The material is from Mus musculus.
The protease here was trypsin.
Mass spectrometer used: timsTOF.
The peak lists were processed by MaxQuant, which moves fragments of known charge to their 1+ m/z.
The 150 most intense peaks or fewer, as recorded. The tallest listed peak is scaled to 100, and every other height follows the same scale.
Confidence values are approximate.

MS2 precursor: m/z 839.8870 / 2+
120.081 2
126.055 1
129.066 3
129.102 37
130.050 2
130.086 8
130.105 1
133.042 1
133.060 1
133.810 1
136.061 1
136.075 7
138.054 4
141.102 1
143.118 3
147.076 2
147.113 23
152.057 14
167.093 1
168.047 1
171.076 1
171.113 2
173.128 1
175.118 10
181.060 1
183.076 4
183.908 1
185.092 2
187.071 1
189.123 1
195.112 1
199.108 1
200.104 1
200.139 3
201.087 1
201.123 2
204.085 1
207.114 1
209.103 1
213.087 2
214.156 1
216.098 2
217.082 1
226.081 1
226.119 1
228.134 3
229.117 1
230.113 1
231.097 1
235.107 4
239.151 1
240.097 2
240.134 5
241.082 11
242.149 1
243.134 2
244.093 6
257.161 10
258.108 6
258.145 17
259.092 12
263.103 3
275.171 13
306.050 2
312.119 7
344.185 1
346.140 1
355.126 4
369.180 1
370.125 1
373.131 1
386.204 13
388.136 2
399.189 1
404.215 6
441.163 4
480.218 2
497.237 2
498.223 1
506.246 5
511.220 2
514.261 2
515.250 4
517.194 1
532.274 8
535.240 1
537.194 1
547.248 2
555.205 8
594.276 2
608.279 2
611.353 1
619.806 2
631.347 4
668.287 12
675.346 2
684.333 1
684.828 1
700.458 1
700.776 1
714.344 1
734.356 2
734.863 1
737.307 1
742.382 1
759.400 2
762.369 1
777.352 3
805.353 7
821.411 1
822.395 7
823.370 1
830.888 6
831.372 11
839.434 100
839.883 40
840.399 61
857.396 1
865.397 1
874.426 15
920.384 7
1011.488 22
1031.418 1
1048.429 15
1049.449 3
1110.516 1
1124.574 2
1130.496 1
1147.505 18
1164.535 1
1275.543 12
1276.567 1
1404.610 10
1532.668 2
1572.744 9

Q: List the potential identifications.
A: [Gln->pyro-Glu]-QAEENLHDQVQEQK
Confidence: 99%
Also possible: none close

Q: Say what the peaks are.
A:
147.113 y1+
275.171 y2+
404.215 y3+
532.274 y4+
631.347 y5+
759.400 y6+
874.426 y7+
1011.488 y8+
506.246 y8++
1124.574 y9+
619.806 y10++
684.333 y11++
183.076 b2+
312.119 b3+
441.163 b4+
555.205 b5+
668.287 b6+
805.353 b7+
920.384 b8+
1048.429 b9+
1147.505 b10+
1275.543 b11+
1404.610 b12+
1532.668 b13+
129.102 y1-H2O+
130.086 y1-NH3+
257.161 y2-H2O+
258.145 y2-NH3+
386.204 y3-H2O+
514.261 y4-H2O+
515.250 y4-NH3+
742.382 y6-NH3+
857.396 y7-NH3+
497.237 y8-H2O++
537.194 b5-H2O+
1031.418 b9-NH3+
1130.496 b10-NH3+
777.352 a7+
830.888 parent-H2O++
831.372 parent-NH3++
839.883 parent++
200.139 internal NL-CO
201.087 internal AE
216.098 internal EN-CO
226.081 internal EN-H2O
228.134 internal NL
230.113 internal QE-CO
231.097 internal EE-CO
240.097 internal QE-H2O
241.082 internal EE-H2O
244.093 internal EN
258.108 internal QE
259.092 internal EE
480.218 internal NLHD
130.105 y1-H2O+ M+1

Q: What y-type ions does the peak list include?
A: y1, y2, y3, y4, y5, y6, y7, y8, y9, y10 and y11.

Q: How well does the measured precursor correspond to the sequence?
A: The calculated m/z equals 839.8870; accordingly, the error equals 0.0 ppm.

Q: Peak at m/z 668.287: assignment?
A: The ion observed at m/z 668.287 is b6+. It represents the first 6 residues (QAEENL), charge 1+.

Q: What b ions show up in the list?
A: b2, b3, b4, b5, b6, b7, b8, b9, b10, b11, b12 and b13.